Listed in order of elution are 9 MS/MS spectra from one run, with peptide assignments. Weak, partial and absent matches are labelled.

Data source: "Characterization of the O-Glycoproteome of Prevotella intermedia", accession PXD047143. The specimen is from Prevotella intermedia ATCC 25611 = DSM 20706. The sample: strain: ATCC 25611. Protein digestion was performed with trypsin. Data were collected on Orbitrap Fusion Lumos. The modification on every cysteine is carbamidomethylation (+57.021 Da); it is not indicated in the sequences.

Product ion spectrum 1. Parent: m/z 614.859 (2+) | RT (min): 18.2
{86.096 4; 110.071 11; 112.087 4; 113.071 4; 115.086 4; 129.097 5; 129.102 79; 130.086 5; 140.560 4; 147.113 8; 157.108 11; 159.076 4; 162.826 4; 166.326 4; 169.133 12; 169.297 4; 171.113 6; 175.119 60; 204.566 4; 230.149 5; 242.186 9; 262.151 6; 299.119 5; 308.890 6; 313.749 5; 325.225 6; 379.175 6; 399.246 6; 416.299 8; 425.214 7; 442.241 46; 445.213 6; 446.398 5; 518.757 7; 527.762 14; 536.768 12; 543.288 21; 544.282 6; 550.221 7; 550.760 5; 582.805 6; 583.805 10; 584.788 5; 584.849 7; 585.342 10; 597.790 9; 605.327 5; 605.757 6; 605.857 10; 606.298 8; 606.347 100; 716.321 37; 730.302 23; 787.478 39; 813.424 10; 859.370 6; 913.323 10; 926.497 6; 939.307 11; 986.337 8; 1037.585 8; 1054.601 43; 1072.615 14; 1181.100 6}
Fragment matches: none made
Best candidate: no peptide assigned

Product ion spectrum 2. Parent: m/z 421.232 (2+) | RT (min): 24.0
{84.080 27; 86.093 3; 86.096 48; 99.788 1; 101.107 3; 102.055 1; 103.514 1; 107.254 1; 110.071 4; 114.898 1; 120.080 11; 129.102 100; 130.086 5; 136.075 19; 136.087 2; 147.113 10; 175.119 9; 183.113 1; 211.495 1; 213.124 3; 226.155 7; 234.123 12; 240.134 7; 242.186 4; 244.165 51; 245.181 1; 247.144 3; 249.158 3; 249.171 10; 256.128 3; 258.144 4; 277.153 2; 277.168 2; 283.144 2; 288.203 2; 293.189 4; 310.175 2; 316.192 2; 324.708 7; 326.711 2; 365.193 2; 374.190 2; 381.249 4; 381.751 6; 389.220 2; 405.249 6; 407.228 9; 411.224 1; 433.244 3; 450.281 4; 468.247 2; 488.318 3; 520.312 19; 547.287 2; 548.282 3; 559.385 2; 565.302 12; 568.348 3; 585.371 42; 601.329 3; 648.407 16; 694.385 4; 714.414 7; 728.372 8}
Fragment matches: none made
Best candidate: unassigned

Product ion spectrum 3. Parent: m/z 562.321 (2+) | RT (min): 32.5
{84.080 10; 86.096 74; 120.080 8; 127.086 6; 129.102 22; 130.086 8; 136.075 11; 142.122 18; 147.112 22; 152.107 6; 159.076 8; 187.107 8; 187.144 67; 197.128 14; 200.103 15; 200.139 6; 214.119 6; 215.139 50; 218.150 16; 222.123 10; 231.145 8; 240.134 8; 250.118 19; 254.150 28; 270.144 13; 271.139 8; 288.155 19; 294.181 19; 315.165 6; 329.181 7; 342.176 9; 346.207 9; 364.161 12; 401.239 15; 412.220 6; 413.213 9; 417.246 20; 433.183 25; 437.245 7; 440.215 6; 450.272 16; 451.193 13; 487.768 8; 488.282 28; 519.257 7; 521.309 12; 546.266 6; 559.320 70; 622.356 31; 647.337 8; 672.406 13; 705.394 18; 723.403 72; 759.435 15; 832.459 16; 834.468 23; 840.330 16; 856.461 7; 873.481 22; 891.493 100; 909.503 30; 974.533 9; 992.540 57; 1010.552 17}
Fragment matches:
147.112	y1
218.150	y2
909.503	y8
1010.552	y9
215.139	b2
129.102	y1-H2O
130.086	y1-NH3
200.139	y2-H2O
891.493	y8-H2O
992.540	y9-H2O
197.128	b2-H2O
187.144	a2
84.080	imm. K-NH3
86.096	imm. L/I
120.080	imm. F
Best candidate: LTTFDLSKAK, probability 60%

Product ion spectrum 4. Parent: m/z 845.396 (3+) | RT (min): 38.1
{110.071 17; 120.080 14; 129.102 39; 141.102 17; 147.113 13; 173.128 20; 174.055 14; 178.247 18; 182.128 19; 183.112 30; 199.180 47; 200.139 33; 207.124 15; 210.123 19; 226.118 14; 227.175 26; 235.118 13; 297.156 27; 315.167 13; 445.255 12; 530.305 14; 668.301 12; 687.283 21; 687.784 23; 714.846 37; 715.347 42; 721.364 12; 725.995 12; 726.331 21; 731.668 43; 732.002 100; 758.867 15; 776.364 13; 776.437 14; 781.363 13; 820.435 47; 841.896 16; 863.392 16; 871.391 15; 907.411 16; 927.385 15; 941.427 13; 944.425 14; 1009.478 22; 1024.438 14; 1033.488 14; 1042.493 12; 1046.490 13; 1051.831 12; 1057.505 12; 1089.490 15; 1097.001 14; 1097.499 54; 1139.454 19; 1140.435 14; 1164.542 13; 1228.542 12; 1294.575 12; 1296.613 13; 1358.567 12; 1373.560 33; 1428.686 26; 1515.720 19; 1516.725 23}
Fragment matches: none made
Best candidate: no reliable match

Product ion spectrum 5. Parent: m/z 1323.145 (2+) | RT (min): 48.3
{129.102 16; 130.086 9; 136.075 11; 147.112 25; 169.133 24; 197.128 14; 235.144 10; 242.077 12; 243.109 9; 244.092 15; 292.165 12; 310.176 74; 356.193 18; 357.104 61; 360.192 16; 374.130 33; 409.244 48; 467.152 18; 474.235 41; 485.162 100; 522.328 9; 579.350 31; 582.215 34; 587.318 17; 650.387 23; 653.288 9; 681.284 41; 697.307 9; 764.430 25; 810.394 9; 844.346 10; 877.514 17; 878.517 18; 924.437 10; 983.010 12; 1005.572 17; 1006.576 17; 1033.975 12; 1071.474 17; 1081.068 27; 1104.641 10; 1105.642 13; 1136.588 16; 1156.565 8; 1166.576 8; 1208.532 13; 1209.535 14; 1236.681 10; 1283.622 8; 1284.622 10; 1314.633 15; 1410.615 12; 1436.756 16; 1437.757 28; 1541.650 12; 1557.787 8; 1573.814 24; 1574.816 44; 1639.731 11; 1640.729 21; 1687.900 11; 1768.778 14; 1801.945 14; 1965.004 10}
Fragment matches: none made
Best candidate: no reliable match

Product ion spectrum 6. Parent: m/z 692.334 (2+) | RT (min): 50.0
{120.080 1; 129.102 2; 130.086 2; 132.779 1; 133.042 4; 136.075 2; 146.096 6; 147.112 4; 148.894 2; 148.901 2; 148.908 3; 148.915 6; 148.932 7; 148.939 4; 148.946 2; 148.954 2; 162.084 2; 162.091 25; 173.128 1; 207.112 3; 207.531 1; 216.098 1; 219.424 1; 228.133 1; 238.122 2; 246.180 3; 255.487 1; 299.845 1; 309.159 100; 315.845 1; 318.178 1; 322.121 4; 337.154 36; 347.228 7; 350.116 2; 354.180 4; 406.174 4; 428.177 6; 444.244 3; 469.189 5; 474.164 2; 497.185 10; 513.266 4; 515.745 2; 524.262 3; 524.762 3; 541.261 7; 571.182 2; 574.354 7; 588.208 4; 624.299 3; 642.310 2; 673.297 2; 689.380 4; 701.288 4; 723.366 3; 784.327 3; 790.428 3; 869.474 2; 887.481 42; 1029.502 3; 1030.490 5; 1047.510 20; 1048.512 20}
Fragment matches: none made
Best candidate: unidentified

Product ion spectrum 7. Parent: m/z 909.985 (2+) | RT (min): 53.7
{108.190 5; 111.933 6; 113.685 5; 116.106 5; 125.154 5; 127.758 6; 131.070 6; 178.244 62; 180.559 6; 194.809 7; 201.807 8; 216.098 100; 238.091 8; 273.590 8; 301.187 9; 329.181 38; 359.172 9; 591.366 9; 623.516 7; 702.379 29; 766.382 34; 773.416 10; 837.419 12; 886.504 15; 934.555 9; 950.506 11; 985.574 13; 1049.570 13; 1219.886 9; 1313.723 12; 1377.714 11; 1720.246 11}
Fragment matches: none made
Best candidate: unknown

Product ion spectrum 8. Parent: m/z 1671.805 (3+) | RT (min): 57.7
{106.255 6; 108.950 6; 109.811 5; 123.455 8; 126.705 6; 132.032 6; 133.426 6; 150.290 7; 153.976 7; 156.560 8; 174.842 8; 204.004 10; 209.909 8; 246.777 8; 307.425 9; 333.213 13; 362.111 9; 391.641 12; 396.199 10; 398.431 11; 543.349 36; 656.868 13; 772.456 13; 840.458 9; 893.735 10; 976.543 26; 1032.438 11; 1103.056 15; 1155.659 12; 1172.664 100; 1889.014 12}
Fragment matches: none made
Best candidate: no reliable match

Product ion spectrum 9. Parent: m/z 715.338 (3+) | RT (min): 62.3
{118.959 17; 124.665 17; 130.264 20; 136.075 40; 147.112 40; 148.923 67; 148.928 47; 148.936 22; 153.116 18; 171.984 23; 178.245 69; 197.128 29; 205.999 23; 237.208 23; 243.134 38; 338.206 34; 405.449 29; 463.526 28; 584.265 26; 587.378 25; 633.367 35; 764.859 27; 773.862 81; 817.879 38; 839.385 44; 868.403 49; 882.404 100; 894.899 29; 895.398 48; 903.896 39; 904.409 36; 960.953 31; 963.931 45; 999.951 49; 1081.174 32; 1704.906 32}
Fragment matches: none made
Best candidate: not identified